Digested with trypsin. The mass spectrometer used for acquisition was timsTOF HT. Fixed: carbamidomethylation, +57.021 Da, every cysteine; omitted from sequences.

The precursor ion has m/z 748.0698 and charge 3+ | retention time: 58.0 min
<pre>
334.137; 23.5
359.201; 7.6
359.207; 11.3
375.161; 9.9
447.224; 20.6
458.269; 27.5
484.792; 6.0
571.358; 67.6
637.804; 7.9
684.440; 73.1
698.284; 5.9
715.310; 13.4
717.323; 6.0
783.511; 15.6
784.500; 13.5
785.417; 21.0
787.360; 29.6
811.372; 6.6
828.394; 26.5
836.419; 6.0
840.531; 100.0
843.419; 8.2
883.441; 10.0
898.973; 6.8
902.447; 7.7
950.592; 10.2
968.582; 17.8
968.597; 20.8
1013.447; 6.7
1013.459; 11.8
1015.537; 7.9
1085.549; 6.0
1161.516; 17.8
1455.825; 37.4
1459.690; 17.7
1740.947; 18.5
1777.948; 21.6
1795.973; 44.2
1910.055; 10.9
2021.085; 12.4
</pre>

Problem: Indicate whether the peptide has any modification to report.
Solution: Yes. Modification(s): deamidation on N3 and deamidation on N6.

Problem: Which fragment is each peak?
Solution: 359.201 [y3 +PSR], 458.269 [y4 +V], 571.358 [y5 +I], 684.440 [y6 +I], 783.511 [y7 +V], 840.531 [y8 +G], 968.582 [y9 +Q], 484.792 [y9(2+)], 1455.825 [y13], 1795.973 [y17], 334.137 [b3 +AFN[+0.9840]], 447.224 [b4 +L], 787.360 [b8], 1161.516 [b11 +PYN], 1459.690 [b14 +LQG], 950.592 [y9-H2O], 1777.948 [y17-H2O]

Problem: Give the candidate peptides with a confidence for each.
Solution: AFN[+0.9840]LPN[+0.9840]GAPYNLQGVIIVPSR 0.95